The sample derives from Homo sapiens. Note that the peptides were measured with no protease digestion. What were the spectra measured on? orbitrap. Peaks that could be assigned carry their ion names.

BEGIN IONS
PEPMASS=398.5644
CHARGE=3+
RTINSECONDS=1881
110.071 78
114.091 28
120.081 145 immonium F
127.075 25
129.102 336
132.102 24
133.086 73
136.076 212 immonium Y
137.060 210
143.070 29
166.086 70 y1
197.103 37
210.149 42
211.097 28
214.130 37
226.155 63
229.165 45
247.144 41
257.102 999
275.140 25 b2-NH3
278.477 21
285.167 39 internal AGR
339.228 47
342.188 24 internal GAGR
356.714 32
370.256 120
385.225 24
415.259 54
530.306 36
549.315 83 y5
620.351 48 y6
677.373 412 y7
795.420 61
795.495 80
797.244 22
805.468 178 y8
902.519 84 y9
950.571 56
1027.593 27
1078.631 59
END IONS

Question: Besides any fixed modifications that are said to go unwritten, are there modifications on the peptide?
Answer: Nope.

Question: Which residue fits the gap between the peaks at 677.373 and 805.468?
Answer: Between the peaks lies a gap of 128.095, matching lysine (K), for which the residue mass is 128.095.

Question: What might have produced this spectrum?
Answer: KYPKGAGRVAF, 0.99

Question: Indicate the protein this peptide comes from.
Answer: Cytoplasmic polyadenylation element-binding protein 2 (CPEB2, Q7Z5Q1), residues 479 to 489 (shared; other genes: 2).

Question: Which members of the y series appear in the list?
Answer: y1, y5, y6, y7, y8 and y9.